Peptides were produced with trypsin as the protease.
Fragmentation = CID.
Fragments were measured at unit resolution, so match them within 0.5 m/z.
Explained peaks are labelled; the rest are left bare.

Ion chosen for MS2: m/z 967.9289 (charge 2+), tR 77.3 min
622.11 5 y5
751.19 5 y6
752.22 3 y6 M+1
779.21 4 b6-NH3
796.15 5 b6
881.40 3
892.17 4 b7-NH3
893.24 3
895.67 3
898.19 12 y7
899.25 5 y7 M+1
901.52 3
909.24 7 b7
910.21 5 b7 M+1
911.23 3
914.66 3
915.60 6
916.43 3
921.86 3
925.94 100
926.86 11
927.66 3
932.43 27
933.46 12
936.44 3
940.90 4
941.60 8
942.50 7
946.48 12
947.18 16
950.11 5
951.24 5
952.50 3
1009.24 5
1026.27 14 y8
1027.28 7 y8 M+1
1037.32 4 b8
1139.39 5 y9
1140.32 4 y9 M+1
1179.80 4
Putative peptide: (cam)-YGMNC(cam)LIQFEDFANR (very low)
Neutral mass: 1933.843 Da